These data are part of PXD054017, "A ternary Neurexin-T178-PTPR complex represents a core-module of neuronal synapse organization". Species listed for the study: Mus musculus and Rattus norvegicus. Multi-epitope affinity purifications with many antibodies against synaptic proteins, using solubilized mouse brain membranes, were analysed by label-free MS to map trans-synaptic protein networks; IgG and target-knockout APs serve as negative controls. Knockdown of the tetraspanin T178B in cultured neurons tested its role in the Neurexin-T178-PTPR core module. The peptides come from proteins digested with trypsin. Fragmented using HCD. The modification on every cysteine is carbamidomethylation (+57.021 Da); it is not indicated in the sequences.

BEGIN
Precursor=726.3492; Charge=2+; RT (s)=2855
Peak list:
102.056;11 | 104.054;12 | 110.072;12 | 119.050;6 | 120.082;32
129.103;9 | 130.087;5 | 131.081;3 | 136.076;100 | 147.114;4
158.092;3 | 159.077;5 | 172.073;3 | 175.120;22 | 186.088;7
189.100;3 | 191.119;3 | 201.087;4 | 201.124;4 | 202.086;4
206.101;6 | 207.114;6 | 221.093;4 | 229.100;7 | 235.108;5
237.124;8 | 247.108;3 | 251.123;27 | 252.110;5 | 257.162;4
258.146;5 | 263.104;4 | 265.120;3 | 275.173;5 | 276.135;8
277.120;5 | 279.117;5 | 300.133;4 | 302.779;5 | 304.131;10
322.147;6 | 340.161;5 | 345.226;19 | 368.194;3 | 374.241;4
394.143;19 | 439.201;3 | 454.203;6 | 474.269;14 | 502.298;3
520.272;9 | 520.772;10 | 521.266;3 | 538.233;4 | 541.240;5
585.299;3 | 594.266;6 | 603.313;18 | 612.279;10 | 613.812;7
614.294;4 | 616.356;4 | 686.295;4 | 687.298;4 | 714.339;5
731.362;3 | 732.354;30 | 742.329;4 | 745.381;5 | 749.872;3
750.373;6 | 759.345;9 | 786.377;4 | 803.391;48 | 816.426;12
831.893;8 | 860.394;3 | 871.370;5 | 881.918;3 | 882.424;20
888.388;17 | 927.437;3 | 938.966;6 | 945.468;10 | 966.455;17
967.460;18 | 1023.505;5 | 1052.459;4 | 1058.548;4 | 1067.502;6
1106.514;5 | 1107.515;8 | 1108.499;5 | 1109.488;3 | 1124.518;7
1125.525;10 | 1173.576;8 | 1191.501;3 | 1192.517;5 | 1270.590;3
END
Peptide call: MFDLEANEQVQK [very high]
Mods: none
Formula: C62H98N16O22S
Mass error: +5.2 ppm
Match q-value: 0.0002
Source protein: A-type potassium channel modulatory protein DPP6 (Dpp6, P46101)
Organism: Rattus norvegicus
Precursor neutral mass: 1450.684 Da
Order taken from the database: M1-F2, N7-E8
Identified fragments: immonium E = 102.056, immonium M = 104.054, immonium F = 120.082, y1-H2O = 129.103, y1-NH3 = 130.087, y1 = 147.114, a2 = 251.123, y2-H2O = 257.162, y2-NH3 = 258.146, y2 = 275.173, b2 = 279.117, y3 = 374.241, b3 = 394.143, y4 = 502.298, y9-H2O 2+ = 520.772, y9-NH3 2+ = 521.266, y6 = 745.381, y7 = 816.426, y8 = 945.468, y9 = 1058.548, y10 = 1173.576
Probably mixed in: TTHNSAFEYGTYAEEEGLR [z=3] - y1 = 175.120, b3 = 340.161, y3 = 345.226, b4 = 454.203, y4 = 474.269, b5 = 541.240, y5 = 603.313, b6 = 612.279, y6 = 732.354, b7 = 759.345, y7 = 803.391, b8 = 888.388, y8 = 966.455, y9 = 1067.502, y10 = 1124.518